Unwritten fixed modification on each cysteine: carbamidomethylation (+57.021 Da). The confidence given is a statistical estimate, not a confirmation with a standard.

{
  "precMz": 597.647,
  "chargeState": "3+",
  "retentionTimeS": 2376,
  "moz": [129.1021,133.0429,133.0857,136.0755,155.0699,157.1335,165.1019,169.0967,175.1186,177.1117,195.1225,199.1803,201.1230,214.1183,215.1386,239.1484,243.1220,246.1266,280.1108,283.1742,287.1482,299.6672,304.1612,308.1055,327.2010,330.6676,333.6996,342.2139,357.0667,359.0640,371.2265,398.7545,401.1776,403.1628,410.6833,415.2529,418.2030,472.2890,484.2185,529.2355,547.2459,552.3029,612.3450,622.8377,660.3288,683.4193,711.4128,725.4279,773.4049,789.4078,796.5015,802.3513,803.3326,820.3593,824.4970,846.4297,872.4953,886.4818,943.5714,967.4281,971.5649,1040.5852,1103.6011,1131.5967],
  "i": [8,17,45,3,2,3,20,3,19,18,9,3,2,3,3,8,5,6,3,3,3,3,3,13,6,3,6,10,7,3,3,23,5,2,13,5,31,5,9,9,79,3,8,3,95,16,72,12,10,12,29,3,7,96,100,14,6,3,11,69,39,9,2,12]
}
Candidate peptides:
* VNLRDLIFCLENER: 0.99
Modifications: only the fixed ones
Bond coverage: 12 of 13
Protein: Transcription initiation factor TFIID subunit 4 (TAF4, O00268)
Position in protein: 1058-1071
Protein's organism: Homo sapiens
Precursor neutral mass: 1789.919 Da
Annotated peaks: b7 (824.4970) | y6 (820.3593) | y5 (660.3288) | y4 (547.2459) | b6 (711.4128) | y7 (967.4281) | b8 (971.5649) | y3 (418.2030) | a7 (796.5015) | y1 (175.1186) | immonium C(cam) (133.0429) | a6 (683.4193) | y13++ (846.4297) | int(FC) (308.1055) | y6++ (410.6833) | y12++ (789.4078) | b9 (1131.5967) | a8 (943.5714) | y7++ (484.2185) | y4-H2O (529.2355) | y6-NH3 (803.3326) | b3 (327.2010) | y3-NH3 (401.1776) | y5++ (330.6676) | b2 (214.1183) | int(FC-CO) (280.1108) | b5++ (299.6672) | y2 (304.1612) | b10++ (622.8377) | y6-H2O (802.3513) | a9 (1103.6011) | int(CLE) (403.1628)

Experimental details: Sample: Homo sapiens. Sample conditions: strain: HEK293T; material: cells. Digestion of the proteins employed trypsin. For these spectra the fragmentation method was HCD.